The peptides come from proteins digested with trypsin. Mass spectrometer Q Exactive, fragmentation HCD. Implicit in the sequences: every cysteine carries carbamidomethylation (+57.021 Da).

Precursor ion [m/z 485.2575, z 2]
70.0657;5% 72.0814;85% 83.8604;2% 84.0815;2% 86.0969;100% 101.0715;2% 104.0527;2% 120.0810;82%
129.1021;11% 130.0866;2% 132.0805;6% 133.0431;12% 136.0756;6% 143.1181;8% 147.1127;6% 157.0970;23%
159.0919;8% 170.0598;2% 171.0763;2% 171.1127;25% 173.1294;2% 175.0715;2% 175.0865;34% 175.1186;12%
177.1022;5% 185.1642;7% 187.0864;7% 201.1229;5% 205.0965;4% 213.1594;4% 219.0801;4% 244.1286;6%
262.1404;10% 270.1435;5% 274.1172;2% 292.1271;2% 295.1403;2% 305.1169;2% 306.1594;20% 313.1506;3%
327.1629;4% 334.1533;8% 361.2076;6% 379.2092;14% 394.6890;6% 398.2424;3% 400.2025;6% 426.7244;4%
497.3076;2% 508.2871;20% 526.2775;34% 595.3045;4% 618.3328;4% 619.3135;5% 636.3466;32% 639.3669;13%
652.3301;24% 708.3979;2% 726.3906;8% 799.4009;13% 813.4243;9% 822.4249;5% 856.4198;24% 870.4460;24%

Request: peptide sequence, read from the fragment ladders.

The precursor, m/z 485.2575 with charge state 2+, has neutral mass 968.500 Da.

y ladder as read from the C-terminus, with water plus a proton (19.018) as the base:
y1 175.1186: +156.1008 = R
y3 379.2092: +204.0906 = maybe F + G; order not shown
y4 526.2775: +147.0683 = F
y5 639.3669: +113.0894 = L/I
y6 726.3906: +87.0237 = S
y7 813.4243: +87.0337 = S
y8 870.4460: +57.0217 = G
The gap from the last y ion to the whole peptide (MH+) is 99.06, which corresponds to V

b ions, from the N-terminus, starting at a proton (1.007):
b? 157.0970: +156.0897 = maybe R, or G + V; order not shown
b? 244.1286: +87.0316 = S

What the steps support is VGSSLF[204.0906 Da]R; they leave the rest open. Any L could be I.

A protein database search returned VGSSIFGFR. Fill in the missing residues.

Gap 204.0906 -> GF (204.090)
The peptide's calculated mass is 968.508 Da.

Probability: 0.90
Identified fragments:
  72.0814 immonium V
  86.0969 immonium L/I
  120.0810 immonium F
  129.1021 a_2+
  157.0970 b_2+
  173.1294 int(SI-CO)
  175.0715 int(SS)
  175.1186 y_1+
  177.1022 int(FG-CO)
  201.1229 int(SI)
  205.0965 int(FG)
  244.1286 b_3+
  313.1506 b_4-H2O+
  379.2092 y_3+
  426.7244 y_8-H2O++
  526.2775 y_4+
  639.3669 y_5+
  726.3906 y_6+
  813.4243 y_7+
  870.4460 y_8+
Likely co-fragmented peptide: LGFGSFVDK [z=2] - y_1+ 147.1127, b_2+ 171.1127, y_2+ 262.1404, y_3+ 361.2076, y_5+ 595.3045, y_6+ 652.3301, y_7+ 799.4009, y_8+ 856.4198